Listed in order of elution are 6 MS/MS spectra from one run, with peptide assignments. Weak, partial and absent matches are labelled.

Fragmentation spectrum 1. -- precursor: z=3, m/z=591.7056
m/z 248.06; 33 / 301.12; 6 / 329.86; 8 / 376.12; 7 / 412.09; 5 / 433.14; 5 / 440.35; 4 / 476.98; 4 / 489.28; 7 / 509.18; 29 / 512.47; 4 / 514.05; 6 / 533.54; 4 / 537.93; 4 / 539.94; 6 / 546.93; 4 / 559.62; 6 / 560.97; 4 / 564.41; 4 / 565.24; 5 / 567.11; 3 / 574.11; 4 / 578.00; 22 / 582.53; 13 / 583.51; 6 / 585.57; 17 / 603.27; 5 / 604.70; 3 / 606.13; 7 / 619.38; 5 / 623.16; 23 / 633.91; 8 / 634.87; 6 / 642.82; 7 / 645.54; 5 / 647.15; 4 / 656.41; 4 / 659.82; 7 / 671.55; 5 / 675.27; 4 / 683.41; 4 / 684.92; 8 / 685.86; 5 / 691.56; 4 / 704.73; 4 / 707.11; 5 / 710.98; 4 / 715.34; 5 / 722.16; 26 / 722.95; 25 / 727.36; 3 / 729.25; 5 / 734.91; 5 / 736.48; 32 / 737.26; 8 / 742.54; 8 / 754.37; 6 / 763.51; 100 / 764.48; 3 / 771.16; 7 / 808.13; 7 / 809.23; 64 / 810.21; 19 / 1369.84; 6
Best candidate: unidentified

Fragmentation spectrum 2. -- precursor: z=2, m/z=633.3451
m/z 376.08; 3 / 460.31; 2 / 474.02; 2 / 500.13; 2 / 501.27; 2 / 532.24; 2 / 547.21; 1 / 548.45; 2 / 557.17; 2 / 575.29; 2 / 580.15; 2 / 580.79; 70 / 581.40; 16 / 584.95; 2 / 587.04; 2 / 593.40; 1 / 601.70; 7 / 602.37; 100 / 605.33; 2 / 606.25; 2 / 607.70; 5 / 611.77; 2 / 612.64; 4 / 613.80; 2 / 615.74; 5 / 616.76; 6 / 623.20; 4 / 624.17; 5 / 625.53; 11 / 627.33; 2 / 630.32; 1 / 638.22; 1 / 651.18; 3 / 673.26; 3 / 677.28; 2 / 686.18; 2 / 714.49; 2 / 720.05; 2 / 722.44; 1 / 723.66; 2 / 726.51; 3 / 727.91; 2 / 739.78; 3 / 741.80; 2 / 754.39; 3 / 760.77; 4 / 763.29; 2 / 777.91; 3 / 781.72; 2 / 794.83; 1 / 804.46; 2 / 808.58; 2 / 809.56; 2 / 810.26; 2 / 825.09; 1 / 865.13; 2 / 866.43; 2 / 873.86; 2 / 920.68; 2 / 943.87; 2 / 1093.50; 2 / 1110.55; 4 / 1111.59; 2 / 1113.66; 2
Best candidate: no reliable match

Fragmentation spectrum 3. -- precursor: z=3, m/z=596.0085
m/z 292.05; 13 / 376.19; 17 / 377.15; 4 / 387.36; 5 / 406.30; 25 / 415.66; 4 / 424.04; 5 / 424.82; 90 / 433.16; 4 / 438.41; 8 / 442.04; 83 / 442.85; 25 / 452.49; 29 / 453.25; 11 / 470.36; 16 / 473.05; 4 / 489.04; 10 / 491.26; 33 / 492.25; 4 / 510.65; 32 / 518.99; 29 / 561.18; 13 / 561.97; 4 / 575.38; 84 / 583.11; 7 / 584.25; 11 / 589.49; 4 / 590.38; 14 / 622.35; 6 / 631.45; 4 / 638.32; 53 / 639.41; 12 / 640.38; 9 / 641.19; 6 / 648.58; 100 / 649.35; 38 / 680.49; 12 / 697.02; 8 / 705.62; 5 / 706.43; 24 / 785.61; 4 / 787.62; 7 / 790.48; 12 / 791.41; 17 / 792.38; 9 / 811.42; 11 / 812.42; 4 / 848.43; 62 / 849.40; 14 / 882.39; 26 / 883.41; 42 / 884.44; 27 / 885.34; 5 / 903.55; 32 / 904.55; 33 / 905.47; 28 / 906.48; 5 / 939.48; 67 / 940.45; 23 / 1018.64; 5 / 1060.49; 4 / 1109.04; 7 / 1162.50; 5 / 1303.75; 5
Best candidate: unidentified

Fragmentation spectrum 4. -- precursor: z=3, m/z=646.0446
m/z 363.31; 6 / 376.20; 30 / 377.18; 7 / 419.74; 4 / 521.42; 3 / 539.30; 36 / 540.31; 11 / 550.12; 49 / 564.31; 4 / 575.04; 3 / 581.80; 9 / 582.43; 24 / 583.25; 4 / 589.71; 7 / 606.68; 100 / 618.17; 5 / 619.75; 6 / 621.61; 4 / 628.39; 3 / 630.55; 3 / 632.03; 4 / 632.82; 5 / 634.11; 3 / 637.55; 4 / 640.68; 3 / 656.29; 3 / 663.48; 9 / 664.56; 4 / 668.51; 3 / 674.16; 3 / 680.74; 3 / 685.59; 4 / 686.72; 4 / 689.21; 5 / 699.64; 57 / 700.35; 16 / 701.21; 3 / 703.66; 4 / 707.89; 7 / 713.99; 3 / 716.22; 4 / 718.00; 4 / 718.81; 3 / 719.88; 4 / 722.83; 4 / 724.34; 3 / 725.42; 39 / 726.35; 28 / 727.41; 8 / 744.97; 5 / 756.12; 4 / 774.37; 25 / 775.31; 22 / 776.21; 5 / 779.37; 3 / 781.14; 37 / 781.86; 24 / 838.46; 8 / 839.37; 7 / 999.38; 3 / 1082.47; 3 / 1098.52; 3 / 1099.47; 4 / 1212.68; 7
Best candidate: [TMT6plex]-NGYPIPQVIWYK[TMT6plex], 0.99
Peaks accounted for: 376.20 -> y1 | 539.30 -> y2 | 725.42 -> y3 | 838.46 -> y4 | 419.74 -> y4^2+ | 581.80 -> y7^2+ | 564.31 -> b3 | 774.37 -> b5 | 1098.52 -> b8 | 550.12 -> b8^2+ | 606.68 -> b9^2+ | 699.64 -> b10^2+ | 781.14 -> b11^2+ | 377.18 -> y1 isotope | 540.31 -> y2 isotope

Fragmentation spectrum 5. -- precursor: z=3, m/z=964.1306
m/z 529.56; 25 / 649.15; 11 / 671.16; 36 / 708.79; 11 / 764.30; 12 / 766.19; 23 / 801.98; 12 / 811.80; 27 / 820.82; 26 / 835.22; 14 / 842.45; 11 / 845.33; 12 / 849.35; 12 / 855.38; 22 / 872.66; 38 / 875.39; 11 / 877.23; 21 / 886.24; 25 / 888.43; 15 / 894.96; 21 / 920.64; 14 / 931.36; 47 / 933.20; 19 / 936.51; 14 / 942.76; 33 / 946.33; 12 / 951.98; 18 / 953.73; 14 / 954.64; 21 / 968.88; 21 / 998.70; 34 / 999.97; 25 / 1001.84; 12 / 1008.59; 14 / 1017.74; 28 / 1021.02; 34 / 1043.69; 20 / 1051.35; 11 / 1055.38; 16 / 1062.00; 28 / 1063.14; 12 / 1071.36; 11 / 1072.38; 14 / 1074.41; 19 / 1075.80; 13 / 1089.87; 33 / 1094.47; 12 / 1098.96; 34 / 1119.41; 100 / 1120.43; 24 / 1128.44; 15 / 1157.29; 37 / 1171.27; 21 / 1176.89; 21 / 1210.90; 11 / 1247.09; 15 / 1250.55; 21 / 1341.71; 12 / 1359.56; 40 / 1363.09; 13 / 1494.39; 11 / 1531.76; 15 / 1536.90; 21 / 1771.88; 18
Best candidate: [TMT6plex]-NDYSYWLSTPALMPM[Oxidation]NM[Oxidation]APITGR, 0.90
Peaks accounted for: 875.39 -> y8 | 1119.41 -> y10 | 1250.55 -> y11 | 1531.76 -> y14 | 872.66 -> b5 | 1359.56 -> b9 | 764.30 -> b11^2+ | 820.82 -> b12^2+ | 1771.88 -> b13 | 1008.59 -> b15^2+ | 855.38 -> b5-NH3 | 1120.43 -> y10 isotope

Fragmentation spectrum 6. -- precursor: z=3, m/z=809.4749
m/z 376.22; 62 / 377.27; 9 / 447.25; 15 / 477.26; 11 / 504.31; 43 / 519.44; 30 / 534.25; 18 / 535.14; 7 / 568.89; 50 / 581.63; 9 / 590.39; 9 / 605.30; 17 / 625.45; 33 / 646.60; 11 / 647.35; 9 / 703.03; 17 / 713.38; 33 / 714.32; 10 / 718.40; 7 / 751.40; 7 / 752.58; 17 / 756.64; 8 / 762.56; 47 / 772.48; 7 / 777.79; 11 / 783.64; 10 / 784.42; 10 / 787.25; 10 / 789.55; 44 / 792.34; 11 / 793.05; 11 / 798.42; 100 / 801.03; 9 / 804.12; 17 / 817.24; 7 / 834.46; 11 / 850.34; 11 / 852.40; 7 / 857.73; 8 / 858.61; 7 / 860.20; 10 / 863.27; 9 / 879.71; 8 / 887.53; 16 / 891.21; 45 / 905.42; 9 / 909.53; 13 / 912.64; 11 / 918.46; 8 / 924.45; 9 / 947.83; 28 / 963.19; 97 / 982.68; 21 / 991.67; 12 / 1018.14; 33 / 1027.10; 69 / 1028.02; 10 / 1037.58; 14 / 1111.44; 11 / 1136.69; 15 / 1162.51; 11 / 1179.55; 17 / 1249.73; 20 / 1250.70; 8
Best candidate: unassigned

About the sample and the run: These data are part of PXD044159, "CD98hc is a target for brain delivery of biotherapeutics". The sample derives from Homo sapiens. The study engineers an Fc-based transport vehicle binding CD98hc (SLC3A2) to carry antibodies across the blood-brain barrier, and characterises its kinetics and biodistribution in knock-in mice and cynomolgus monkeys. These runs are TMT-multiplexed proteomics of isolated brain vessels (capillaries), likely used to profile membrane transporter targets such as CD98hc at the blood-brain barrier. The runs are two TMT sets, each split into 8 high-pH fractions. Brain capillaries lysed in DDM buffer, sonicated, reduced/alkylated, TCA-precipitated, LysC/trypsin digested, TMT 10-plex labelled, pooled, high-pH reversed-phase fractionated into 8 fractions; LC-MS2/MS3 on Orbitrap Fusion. The digestion used trypsin. MS/MS on Orbitrap Fusion, fragmentation by CID. Fragments were measured at unit resolution, so match them within 0.5 m/z.